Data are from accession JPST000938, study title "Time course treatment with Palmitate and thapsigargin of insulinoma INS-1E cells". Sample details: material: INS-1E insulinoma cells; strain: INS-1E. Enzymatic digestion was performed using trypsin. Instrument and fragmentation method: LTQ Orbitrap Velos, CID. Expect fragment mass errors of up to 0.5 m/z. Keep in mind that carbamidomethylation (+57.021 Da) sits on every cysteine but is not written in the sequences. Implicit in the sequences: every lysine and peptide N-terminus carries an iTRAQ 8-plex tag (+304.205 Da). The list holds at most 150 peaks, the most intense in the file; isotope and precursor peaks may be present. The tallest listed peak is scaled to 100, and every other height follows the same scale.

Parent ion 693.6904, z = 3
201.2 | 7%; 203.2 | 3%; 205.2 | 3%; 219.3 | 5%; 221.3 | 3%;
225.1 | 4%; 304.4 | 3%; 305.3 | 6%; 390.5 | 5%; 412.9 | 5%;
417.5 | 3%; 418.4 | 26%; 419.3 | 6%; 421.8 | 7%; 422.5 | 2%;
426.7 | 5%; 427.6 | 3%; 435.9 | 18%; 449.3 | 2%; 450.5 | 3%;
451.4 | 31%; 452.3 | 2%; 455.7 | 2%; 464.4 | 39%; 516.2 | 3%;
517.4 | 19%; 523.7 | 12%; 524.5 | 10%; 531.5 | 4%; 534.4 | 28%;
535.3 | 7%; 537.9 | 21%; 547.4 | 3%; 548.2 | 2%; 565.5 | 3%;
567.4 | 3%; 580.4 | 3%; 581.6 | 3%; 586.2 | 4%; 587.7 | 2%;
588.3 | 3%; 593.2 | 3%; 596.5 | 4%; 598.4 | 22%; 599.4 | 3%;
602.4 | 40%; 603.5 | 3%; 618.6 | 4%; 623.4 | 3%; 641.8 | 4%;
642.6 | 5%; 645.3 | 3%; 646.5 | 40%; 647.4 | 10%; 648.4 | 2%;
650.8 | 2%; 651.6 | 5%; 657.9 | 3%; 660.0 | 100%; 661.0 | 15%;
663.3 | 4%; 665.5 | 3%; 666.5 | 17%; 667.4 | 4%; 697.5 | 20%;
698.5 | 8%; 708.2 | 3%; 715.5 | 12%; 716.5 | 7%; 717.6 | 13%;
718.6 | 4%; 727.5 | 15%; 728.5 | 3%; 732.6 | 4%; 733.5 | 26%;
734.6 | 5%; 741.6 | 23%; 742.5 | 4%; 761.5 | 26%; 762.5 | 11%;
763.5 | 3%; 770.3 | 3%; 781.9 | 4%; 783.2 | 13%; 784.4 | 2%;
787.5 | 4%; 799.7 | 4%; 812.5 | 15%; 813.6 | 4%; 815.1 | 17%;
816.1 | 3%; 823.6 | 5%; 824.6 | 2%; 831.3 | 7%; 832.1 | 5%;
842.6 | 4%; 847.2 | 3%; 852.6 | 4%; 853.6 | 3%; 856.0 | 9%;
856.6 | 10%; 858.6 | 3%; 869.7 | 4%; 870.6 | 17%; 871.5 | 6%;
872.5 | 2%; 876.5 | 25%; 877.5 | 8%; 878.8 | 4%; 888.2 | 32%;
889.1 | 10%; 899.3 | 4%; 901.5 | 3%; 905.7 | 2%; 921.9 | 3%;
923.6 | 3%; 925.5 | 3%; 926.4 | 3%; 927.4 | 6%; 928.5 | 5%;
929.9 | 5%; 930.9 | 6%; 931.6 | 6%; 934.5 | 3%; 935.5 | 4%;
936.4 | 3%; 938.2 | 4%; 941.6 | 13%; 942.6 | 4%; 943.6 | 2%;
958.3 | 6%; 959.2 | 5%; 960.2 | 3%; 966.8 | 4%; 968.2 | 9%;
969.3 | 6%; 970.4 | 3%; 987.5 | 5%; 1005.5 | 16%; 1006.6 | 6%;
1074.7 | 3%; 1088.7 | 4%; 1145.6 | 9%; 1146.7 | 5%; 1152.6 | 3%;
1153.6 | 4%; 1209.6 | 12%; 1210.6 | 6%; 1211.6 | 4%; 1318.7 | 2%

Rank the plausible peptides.
- LVESHGFEDYM[Oxidation]K (very high)

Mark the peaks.
b1 at 418.4, b1 13C at 419.3, b5++ at 435.9, y1 at 451.4, y1 13C at 452.3, b6++ at 464.4, b2 at 517.4, b7++ at 537.9, y2 at 598.4, y2 13C at 599.4, b8++ at 602.4, b3 at 646.5, b3 13C at 647.4, b9++ at 660.0, b4-H2O at 715.5, b4-H2O 13C at 716.5, y9++ at 717.6, b4 at 733.5, b4 13C at 734.6, b10++ at 741.6, y3 at 761.5, y3 13C at 762.5, b11++ at 815.1, b5 at 870.6, b5 13C at 871.5, y4 at 876.5, y4 13C at 877.5, y5-H2O at 987.5, y5 at 1005.5, y5 13C at 1006.6, b7 at 1074.7, y6 at 1152.6, y7 at 1209.6, y7 13C at 1210.6, b9 at 1318.7

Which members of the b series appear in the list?
b1, b2, b3, b4, b5, b6, b7, b8, b9, b10 and b11.

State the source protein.
Fatty acid-binding protein 5 (Fabp5, P55053, Rattus norvegicus), residues 13 to 24.